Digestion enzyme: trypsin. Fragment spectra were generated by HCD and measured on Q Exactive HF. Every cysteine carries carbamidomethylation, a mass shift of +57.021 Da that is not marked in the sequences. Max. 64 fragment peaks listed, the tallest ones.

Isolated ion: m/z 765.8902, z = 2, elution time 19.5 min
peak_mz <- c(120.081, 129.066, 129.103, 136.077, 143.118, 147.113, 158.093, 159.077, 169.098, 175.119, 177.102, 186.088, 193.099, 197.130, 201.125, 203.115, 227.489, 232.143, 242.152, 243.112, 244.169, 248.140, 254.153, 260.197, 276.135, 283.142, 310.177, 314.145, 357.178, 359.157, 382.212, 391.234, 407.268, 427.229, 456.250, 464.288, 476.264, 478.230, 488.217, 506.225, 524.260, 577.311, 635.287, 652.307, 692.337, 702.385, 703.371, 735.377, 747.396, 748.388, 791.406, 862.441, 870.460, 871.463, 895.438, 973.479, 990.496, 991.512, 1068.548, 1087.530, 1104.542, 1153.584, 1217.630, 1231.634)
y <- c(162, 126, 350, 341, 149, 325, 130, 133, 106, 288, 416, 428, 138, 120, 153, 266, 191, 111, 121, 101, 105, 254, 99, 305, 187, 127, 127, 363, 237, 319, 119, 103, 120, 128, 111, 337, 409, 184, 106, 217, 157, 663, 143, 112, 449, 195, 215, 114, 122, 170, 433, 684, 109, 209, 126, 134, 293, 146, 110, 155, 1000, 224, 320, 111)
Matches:
1. GAGQINQAVDTPFGR	99%
Elemental formula: C65H103N21O22; Matched intensity: 45%; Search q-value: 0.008; Measured neutral mass: 1529.766 Da; Termini: one end was not made by the enzyme; Residues the ladder does not order: G1-A2, P12-F13
Interpreted peaks:
  120.081 immonium F
  129.066 b2
  158.093 a3
  175.119 y1
  186.088 b3
  232.143 y2
  242.152 int(QI)
  314.145 b4
  427.229 b5
  476.264 y4
  577.311 y5
  652.307 b7-NH3
  692.337 y6
  791.406 y7
  862.441 y8
  973.479 y9-NH3
  990.496 y9
  1087.530 y10-NH3
  1104.542 y10
  1217.630 y11